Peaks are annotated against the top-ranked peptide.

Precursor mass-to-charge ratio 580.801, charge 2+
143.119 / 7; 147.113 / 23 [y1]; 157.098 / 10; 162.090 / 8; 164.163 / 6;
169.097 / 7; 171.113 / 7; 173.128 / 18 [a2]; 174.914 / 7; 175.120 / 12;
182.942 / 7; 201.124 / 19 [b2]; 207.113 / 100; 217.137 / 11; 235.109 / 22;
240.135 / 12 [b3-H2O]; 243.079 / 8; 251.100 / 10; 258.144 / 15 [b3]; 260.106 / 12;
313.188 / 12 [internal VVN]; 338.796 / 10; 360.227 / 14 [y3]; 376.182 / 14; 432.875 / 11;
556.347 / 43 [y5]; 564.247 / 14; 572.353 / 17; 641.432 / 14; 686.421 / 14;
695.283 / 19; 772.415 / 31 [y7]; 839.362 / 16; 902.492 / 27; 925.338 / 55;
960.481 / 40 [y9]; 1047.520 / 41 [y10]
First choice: LSGMSEPVVNK
Probability: 99%
Could also be: none
Mods: none
Calculated monoisotopic mass: 1159.5907 Da
Matched intensity: 38%
Cleavages seen: 7 of 10
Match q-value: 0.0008
Residues the ladder does not order: S5-E6, P7-V8, V9-N10

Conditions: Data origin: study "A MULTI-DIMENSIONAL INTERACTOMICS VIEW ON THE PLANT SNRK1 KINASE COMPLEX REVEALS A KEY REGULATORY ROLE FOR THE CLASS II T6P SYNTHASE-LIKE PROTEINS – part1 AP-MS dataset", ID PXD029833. The analysed material came from Arabidopsis thaliana. Enzymatic digestion was performed using trypsin.